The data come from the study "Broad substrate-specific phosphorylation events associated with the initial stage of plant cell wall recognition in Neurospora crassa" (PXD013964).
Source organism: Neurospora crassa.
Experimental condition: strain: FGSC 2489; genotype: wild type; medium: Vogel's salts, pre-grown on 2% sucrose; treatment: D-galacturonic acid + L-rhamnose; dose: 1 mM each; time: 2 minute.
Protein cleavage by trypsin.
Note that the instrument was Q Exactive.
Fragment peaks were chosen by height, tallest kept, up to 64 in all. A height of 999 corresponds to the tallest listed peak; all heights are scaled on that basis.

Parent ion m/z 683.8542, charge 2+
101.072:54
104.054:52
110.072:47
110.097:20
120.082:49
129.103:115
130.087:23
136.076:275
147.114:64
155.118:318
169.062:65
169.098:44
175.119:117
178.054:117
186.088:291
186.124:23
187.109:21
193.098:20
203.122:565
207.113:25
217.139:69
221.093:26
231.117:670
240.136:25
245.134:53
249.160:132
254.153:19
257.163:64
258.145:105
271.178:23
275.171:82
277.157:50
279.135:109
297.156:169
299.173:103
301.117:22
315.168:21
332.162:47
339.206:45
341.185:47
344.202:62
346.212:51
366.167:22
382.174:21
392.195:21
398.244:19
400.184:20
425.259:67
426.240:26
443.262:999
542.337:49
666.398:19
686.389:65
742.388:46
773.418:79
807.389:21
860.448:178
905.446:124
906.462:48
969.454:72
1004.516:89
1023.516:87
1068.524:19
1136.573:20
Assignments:
y1: 147.114
y2: 275.171
y3: 346.212
y4: 443.262
y5: 542.337
y7: 686.389
y8: 773.418
y9: 860.448
y10: 1023.516
b2: 231.117
b3: 344.202
y1-H2O: 129.103
y1-NH3: 130.087
y2-H2O: 257.163
y2-NH3: 258.145
y4-NH3: 426.240
a2: 203.122
internal PA: 169.098
internal SV: 187.109
internal MI-CO: 217.139
internal MI: 245.134
internal IY-CO: 249.160
internal IY: 277.157
internal PAQ: 297.156
internal GSVP: 341.185
imm Q: 101.072
imm M: 104.054
imm Y: 136.076
Putative peptide: VMIYSSGSVPAQK - firm
Elemental formula: C60H99N15O19S
Theoretical neutral mass: 1365.6962 Da
Error: -1.7 ppm
Backbone bonds with an ion: 10 of 12
Protein match: Enolase-phosphatase E1 (utr4, Q7SBS7)
Position in protein: 121-133
Stretches of unproven order: V1-M2, G7-S8